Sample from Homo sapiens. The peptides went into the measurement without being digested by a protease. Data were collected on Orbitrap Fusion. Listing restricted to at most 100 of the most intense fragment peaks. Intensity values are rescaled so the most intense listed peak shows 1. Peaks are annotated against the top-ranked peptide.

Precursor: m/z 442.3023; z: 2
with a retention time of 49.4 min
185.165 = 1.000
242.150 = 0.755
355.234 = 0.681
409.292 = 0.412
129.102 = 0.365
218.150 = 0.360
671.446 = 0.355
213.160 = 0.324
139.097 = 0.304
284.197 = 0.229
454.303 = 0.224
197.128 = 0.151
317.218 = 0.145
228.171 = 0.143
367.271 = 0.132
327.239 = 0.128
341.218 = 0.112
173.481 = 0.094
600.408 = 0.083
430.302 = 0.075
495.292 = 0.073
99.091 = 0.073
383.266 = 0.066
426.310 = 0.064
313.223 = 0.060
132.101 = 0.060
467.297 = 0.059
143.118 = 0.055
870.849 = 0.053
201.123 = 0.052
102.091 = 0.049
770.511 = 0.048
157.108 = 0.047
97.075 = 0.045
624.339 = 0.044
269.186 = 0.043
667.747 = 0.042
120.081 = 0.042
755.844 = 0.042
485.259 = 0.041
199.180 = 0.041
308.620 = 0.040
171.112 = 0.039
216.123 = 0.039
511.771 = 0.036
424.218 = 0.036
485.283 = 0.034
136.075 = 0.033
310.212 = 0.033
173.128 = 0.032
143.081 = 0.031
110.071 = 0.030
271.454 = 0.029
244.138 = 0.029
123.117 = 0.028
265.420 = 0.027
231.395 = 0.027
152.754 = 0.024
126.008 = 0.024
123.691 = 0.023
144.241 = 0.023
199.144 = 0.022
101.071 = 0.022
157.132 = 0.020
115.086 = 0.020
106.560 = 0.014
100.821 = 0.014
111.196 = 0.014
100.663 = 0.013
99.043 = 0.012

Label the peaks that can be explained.
218.15 y2+
317.22 y3+
430.30 y4+
600.41 y6+
671.45 y7+
770.51 y8+
213.16 b2+
284.20 b3+
355.23 b4+
454.30 b5+
201.12 y2-NH3+
185.17 a2+
327.24 a4+
426.31 a5+
115.09 internal-AA-CO
143.08 internal-AA
143.12 internal-VA-CO
171.11 internal-VA
228.17 internal-VK
242.15 internal-VAA
341.22 internal-VAAV
383.27 internal-AVLV

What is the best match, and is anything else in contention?
IVAAVLVKA, 99%

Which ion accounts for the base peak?
The signal at m/z 185.165 is annotated a2+: the first 2 residues (IV), charge 1+, minus CO.